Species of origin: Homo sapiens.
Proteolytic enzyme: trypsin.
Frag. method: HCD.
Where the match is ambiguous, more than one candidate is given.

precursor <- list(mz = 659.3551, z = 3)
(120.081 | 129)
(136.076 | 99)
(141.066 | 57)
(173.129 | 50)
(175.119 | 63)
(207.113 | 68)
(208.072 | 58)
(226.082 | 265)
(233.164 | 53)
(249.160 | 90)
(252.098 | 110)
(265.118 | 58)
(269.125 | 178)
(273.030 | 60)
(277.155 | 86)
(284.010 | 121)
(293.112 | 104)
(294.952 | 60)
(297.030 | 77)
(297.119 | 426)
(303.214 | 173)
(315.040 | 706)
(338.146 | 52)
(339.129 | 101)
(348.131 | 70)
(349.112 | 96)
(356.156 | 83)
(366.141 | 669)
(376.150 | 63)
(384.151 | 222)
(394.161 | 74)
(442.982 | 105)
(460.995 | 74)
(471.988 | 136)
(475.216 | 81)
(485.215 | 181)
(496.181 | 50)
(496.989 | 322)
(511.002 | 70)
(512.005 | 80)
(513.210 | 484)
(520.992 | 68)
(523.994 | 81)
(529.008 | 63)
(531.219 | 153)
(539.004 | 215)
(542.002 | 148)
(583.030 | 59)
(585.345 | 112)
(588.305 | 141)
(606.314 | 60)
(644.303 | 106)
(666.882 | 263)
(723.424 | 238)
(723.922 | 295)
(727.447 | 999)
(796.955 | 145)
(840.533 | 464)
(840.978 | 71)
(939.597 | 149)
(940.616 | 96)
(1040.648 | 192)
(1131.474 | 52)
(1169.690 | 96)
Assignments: 175.12 -> y1; 303.21 -> y2; 727.45 -> y6; 840.53 -> y7; 939.60 -> y8; 1040.65 -> y9; 1169.69 -> y10; 585.35 -> y10^2; 666.88 -> y11^2; 723.42 -> y12^2; 796.96 -> y13^2; 226.08 -> b2; 297.12 -> b3; 384.15 -> b4; 531.22 -> b5; 644.30 -> b6; 208.07 -> b2-H2O; 366.14 -> b4-H2O; 513.21 -> b5-H2O; 269.13 -> a3; 356.16 -> a4; 249.16 -> int LY-CO; 265.12 -> int YE-CO; 277.16 -> int LY; 293.11 -> int YE; 376.15 -> int YET-H2O; 394.16 -> int YET; 120.08 -> Imm-F; 136.08 -> Imm-Y; 723.92 -> y12^2 M+1
Assignment: [Gln->pyro-Glu]-QNASFLYETVLPVVEKR - confident, 99%
Elemental formula: C91H142N22O27
Theoretical neutral mass: 1975.0415 Da
From protein: Exocyst complex component 8 (EXOC8, Q8IYI6)
Observed mass: 1975.043 Da
Order not fixed by the main ion series: Q1-N2, P12-E15